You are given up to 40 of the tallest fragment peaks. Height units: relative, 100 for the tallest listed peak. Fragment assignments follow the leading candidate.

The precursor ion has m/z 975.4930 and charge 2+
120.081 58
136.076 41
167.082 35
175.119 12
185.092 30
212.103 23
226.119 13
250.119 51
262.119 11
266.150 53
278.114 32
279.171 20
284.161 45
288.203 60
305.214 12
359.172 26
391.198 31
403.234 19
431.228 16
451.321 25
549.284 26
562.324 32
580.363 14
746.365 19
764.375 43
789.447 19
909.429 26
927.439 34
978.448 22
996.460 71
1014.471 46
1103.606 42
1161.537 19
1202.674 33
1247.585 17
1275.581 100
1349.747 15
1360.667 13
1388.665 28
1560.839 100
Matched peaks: 1275.581 = b9 | 996.460 = b7-H2O | 120.081 = imm. F | 266.150 = int. PSV-H2O | 1014.471 = b7 | 284.161 = int. PSV | 764.375 = b5 | 136.076 = imm. Y | 167.082 = int. PS-H2O | 927.439 = b6 | 562.324 = y5 | 185.092 = int. PS | 1388.665 = b10 | 909.429 = b6-H2O | 549.284 = b2 | 279.171 = y2 | 789.447 = y7 | 1161.537 = b8 | 746.365 = b5-H2O | 1247.585 = a9 | 431.228 = int. PSVF | 1360.667 = a10 | 305.214 = cleaved tag | 262.119 = int. FN
Match: (+304.21)-EDGGTYSFNIPSVFL, probability 0.99
PTMs: a TMTpro tag on the N-terminus | Molecular formula: C84[13C]7H133N17[15N]2O28 | Calculated monoisotopic mass: 1948.9743 Da | Matched intensity: 61% | Protein's organism: Python bivittatus | Neutral mass: 1948.971 Da | Peptide ends: one end was not made by the enzyme | Order not shown by the fragments: E1-D2, G3-T5, P11-V13, F14-L15

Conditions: This sample is of Python bivittatus origin. The study asks how post-prandial cardiac hypertrophy in Burmese pythons regresses during fasting after a meal. Python ventricular tissue from several feeding timepoints (2 pythons per timepoint, 2 preparations per ventricle) was profiled by TMT-based proteomics alongside transcriptomics, and FoxO1 function was tested in cultured cardiomyocytes treated with post-fed python plasma. Sample conditions: material: heart ventricle tissue; mixed: pooled feeding timepoints (TMT multiplex). Cleaved with trypsin. Measurements were performed with Q Exactive HF-X as the instrument. The software merged each recognised isotope cluster into one peak at charge 1.